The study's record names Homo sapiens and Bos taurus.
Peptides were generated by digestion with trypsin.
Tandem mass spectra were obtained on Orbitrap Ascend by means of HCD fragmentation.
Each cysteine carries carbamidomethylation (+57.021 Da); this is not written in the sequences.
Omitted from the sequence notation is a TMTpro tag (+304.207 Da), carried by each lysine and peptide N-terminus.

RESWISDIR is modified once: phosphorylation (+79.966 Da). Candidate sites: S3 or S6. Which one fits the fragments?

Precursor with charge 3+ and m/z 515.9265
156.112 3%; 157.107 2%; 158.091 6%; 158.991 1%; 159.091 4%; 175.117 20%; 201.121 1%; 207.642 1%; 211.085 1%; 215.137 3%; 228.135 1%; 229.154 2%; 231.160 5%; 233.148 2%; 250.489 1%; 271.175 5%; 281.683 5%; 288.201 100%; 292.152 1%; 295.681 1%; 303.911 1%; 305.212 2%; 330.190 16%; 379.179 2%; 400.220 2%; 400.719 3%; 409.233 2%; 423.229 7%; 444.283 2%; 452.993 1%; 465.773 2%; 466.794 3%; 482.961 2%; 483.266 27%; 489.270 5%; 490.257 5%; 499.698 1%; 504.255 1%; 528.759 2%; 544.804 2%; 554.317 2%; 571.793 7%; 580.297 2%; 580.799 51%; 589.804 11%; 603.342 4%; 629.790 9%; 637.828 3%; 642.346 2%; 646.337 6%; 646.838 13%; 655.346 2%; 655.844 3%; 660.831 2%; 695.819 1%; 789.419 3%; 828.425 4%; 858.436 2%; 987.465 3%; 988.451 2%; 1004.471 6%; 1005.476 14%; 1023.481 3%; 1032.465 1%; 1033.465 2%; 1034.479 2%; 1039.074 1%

When tested against y4 at 490.257, y5 at 603.342 and y6 at 789.419, the placement at S3 holds and the placement at S6 does not. Site = S3; peptide = RES[Phospho]WISDIR.

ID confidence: confident, 99%
Peak identities:
  157.107 y1-H2O
  158.091 y1-NH3
  159.091 Imm-W
  175.117 y1
  201.121 internal-IS
  231.160 b1²⁺
  271.175 y2-NH3
  288.201 y2
  295.681 b2²⁺
  305.212 tag ion
  330.190 b3-H3PO4²⁺
  379.179 b3²⁺
  423.229 b4-H3PO4²⁺
  483.266 prec-H3PO4³⁺
  490.257 y4
  528.759 b5²⁺
  580.799 b7-H3PO4²⁺
  603.342 y5
  629.790 b7²⁺
  789.419 y6
  858.436 y7-H3PO4